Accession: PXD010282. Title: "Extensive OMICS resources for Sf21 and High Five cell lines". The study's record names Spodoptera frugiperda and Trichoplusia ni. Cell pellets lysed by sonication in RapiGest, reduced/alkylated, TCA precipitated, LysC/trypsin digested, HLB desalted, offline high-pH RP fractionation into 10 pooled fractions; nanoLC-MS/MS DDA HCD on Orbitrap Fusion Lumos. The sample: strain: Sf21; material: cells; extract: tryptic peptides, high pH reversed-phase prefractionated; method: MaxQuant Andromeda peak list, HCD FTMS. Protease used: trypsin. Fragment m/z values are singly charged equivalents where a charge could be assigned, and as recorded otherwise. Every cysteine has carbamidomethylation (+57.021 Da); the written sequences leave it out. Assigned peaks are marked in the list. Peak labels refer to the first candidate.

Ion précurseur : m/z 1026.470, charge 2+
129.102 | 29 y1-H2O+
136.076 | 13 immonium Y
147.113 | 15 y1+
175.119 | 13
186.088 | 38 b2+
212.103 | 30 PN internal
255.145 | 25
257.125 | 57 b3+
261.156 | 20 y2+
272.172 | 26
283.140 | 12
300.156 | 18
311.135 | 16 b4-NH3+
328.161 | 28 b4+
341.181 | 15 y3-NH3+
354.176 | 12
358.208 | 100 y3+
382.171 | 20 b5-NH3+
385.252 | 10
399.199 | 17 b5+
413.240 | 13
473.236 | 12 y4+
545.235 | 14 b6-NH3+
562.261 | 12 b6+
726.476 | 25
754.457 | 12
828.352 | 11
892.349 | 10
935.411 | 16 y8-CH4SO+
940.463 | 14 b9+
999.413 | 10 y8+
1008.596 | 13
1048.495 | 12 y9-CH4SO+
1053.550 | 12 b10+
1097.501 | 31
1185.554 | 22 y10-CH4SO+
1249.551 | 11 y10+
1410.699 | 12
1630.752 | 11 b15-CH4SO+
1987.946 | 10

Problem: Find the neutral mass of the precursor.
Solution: In daltons, 2050.925, from (m/z − 1.00728) × 2.

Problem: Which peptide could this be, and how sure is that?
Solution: ANAAAYLQHLTYM(ox)DDPNK
Est. probability: 90%
Alternative assignments: n/a

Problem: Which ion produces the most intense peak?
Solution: The ion y3+ gives the peak at m/z 358.208; it corresponds to the last 3 residues (PNK), charge 1+.

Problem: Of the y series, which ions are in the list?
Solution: y1, y2, y3, y4, y8 and y10.